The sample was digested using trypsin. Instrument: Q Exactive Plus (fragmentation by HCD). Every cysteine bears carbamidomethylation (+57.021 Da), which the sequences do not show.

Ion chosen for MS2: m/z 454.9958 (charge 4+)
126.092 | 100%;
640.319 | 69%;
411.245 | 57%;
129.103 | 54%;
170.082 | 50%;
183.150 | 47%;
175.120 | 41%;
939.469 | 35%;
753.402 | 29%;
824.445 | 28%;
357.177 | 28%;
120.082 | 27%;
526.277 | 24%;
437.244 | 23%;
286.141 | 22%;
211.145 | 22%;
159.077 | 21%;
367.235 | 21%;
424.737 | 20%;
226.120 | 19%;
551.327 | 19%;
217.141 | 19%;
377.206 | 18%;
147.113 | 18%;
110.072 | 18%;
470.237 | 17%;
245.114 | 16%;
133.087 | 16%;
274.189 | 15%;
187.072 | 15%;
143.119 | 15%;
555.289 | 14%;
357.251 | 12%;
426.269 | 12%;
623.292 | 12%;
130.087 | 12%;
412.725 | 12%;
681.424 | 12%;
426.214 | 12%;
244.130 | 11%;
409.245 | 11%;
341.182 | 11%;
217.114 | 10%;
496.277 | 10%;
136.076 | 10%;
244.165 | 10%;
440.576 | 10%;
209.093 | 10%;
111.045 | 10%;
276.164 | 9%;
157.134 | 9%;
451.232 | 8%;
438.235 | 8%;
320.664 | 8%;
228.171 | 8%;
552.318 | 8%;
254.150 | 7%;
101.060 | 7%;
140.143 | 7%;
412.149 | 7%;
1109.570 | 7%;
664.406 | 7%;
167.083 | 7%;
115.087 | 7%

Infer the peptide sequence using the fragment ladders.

Converting the precursor at m/z 454.9958 (4+) to neutral mass gives 1815.954 Da.

With water plus a proton (19.018) as the starting point, the y ladder from the C-terminus reads:
y1 175.120: +156.102 = R
y2 274.189: +99.069 = V
y3 411.245: +137.056 = H
y4 526.277: +115.032 = D
y5 640.319: +114.042 = N
y6 753.402: +113.083 = L/I
y7 824.445: +71.043 = A
y8 939.469: +115.024 = D
Remaining mass between the last y ion and MH+: 877.49 = an unassigned stretch

The b series goes from the N-terminus, and its starting value is a proton (1.007):
b2 244.130: +243.123 = a gap that could be D + K, or R + S
b3 341.182: +97.052 = P
b5 551.327: +210.145 = a gap that could be L/I + P
b6 664.406: +113.079 = L/I

Between the cleavages of b 664.406 and y 939.469, by the precursor mass: 214.09 = a gap that could be D + V

These singly charged ions give only part of the sequence: [243.123 Da]P[210.145 Da]L[214.09 Da]DALNDHVR. L stands for leucine or isoleucine, which have the same mass.

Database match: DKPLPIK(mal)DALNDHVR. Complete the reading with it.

Gap 243.123 -> DK (243.122)
Gap 210.145 -> LP (210.137)
Gap 214.09 -> K(mal) (214.095)
Its calculated mass is 1815.948 Da, and the precursor gives 1815.954.

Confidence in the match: almost certain, 98%
What each peak is:
175.120	y1+
274.189	y2+
411.245	y3+
526.277	y4+
640.319	y5+
320.664	y5++
753.402	y6+
377.206	y6++
824.445	y7+
412.725	y7++
939.469	y8+
470.237	y8++
244.130	b2+
341.182	b3+
551.327	b5+
276.164	b5++
664.406	b6+
623.292	y5-NH3+
226.120	b2-H2O+
437.244	b4-NH3+
110.072	Imm-H